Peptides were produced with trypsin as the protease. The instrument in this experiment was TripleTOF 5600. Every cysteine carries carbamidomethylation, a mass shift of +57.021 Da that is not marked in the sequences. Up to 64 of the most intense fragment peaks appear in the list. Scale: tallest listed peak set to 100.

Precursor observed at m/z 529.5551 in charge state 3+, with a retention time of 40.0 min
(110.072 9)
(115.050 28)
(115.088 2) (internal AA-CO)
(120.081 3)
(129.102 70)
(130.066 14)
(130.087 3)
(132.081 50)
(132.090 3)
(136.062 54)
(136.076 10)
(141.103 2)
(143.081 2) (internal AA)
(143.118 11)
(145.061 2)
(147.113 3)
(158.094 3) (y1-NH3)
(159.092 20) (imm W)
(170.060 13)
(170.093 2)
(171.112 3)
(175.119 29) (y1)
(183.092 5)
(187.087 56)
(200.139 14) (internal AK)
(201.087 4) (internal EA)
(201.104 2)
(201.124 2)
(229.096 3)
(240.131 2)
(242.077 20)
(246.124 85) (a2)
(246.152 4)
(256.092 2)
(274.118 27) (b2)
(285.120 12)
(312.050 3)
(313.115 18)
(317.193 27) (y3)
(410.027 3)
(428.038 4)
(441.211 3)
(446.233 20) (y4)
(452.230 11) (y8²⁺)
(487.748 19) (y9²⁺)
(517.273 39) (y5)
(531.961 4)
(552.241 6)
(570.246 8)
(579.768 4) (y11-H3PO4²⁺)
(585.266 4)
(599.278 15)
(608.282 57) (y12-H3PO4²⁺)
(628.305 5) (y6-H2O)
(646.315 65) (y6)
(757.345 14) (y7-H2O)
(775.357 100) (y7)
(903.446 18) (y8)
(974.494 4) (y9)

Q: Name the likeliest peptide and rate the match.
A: SWGS(ph)DAKEEAEAAR [firm]

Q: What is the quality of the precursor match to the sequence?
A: Taking 529.5543 as the calculated m/z, the error equals +1.6 ppm.

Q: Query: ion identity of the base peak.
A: The ion y7 gives the peak at m/z 775.357; it corresponds to the last 7 residues (EEAEAAR), charge 1+.